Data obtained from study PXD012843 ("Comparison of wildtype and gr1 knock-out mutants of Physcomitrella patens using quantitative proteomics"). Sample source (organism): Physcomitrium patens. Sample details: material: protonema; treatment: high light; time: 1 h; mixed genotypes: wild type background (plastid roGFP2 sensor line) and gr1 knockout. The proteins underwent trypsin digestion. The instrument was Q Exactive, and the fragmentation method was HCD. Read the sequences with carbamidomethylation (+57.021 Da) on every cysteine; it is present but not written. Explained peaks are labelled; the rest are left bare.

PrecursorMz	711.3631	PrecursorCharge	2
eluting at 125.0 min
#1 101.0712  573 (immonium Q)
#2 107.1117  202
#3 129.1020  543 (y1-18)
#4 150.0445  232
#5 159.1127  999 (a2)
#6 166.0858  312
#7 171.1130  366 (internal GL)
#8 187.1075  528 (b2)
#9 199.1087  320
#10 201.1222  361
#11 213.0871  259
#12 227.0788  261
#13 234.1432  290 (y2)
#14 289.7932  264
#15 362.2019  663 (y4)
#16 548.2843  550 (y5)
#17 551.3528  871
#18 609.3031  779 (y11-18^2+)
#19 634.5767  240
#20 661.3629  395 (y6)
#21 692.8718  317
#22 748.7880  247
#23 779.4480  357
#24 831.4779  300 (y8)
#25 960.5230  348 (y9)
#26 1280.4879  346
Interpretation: SVQM(ox)EGLLWGASK (confident, 99%)
Modified residues: oxidation on M4 | Elemental formula: C62H100N16O20S | Monoisotopic mass: 1420.7021 Da | Backbone bonds with an ion: 7 of 12 | Organism: Physcomitrium patens | Observed mass: 1420.712 Da | Order taken from the database: S1-V2, Q3-M4, G6-L7, G10-A11, S12-K13